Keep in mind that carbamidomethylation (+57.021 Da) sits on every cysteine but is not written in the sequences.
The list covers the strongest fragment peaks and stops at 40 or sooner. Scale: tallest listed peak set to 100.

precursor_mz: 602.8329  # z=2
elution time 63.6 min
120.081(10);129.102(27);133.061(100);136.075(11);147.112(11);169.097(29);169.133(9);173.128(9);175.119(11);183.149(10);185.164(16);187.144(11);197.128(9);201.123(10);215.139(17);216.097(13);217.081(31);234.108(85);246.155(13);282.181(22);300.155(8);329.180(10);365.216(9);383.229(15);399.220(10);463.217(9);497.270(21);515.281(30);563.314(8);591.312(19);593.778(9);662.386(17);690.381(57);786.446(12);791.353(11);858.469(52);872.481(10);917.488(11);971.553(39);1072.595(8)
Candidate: KYAEVVPALTN - 99%
Mods: none; Share of listed intensity explained: 78%; Bonds covered: 5 of 10; Observed mass: 1203.651 Da; Specificity: one end was not made by the enzyme
Ion assignments:
m/z 133.061: y1
m/z 136.075: imm Y
m/z 169.097: internal PA
m/z 169.133: internal VP-CO
m/z 187.144: internal LT-CO
m/z 197.128: internal VP
m/z 215.139: internal LT
m/z 216.097: y2-H2O
m/z 217.081: y2-NH3
m/z 234.108: y2
m/z 282.181: internal PAL
m/z 300.155: internal AEV
m/z 329.180: y3-H2O
m/z 383.229: internal PALT
m/z 399.220: internal AEVV
m/z 463.217: internal YAEV
m/z 497.270: y5-H2O
m/z 515.281: y5
m/z 563.314: a5
m/z 591.312: b5
m/z 662.386: a6
m/z 690.381: b6
m/z 858.469: b8
m/z 971.553: b9
m/z 1072.595: b10

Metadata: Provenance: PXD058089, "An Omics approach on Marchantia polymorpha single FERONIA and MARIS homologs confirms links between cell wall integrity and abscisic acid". Sample species: Marchantia polymorpha. Conditions of this sample: run type: fraction series; material: thallus with rhizoids; pooled conditions: Tak-1, Tak-2, Mpfer-1, Mpmri-1; extract: strong cation exchange fractionation; fraction: SCX fraction 6. Protein cleavage by trypsin. For these measurements the instrument was Q Exactive Plus and fragmentation was done by HCD.